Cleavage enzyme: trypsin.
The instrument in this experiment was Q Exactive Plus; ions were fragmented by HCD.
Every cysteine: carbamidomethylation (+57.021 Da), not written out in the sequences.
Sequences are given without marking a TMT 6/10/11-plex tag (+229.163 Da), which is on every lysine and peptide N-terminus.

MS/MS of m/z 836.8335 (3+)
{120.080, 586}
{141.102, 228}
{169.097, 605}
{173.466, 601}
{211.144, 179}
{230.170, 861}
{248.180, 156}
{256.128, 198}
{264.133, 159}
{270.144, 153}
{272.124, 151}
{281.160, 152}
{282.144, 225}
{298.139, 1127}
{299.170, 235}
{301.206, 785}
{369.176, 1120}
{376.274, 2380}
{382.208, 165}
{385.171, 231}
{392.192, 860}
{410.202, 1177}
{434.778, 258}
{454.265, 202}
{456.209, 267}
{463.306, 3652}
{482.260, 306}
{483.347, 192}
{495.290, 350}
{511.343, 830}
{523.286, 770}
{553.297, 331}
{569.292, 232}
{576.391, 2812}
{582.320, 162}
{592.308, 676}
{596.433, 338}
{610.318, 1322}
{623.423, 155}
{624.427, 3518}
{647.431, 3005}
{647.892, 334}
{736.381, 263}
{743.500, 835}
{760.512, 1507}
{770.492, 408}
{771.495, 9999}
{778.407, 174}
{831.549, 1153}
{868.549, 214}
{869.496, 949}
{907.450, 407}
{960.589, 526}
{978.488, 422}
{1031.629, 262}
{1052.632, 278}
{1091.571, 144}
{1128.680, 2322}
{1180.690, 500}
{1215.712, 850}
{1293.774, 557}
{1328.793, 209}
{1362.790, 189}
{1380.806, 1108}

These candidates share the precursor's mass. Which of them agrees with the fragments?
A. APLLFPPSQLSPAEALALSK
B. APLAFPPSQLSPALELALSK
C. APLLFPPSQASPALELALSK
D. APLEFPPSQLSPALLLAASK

Option A: APLLFPPSQLSPAEALALSK. The number of matched b and y ions is 21 for A, 7 for B, 14 for C and 5 for D.

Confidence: almost certain, 99%
Peaks accounted for:
- 376.274: y1 +K
- 463.306: y2 +S
- 576.391: y3 +L
- 647.431: y4 +A
- 760.512: y5 +L
- 831.549: y6 +A
- 960.589: y7 +E
- 1031.629: y8 +A
- 1128.680: y9 +P
- 1215.712: y10 +S
- 1328.793: y11 +L
- 869.496: y15²⁺
- 301.206: b1 +A
- 511.343: b3 +PL
- 624.427: b4 +L
- 771.495: b5 +F
- 868.549: b6 +P
- 1052.632: b8 +PS
- 1180.690: b9 +Q
- 1293.774: b10 +L
- 1380.806: b11 +S
- 1362.790: b11-H2O
- 483.347: a3
- 596.433: a4
- 743.500: a5
- 141.102: internal PA-CO
- 169.097: internal PA
- 211.144: internal PL
- 256.128: internal SPA
- 264.133: internal PPS-H2O
- 272.124: internal AEA
- 282.144: internal PPS
- 298.139: internal PAE
- 369.176: internal PAEA
- 385.171: internal SPAE
- 410.202: internal PPSQ
- 482.260: internal PAEAL
- 523.286: internal PPSQL
- 553.297: internal PAEALA
- 610.318: internal PPSQLS
- 120.080: Imm-F
- 230.170: cleaved tag